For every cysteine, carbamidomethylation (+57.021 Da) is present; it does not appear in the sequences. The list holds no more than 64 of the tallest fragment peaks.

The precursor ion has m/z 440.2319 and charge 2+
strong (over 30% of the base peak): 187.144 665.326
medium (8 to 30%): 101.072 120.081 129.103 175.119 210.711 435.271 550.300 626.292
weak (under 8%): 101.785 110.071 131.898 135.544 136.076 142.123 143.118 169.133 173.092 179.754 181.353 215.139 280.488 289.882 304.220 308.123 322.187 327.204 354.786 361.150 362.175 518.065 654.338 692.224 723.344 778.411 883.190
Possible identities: {"TLDDLFR": 0.99}
Source protein: Agrin (AGRN, O00468) | Location: 1172-1178 | Taxon: Homo sapiens | Specificity: one end was not made by the enzyme
Fragment assignments: y1 at 175.119, y2 at 322.187, y3 at 435.271, y4 at 550.300, y5 at 665.326, y6 at 778.411, b2 at 215.139, a2 at 187.144, immonium F at 120.081

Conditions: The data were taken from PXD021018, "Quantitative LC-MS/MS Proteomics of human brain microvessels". The sample is from Homo sapiens. Sample details: material: brain microvessels; extract: tryptic peptides (FASP). Peptides were produced with trypsin as the protease. Which instrument and fragmentation? Q Exactive HF and HCD.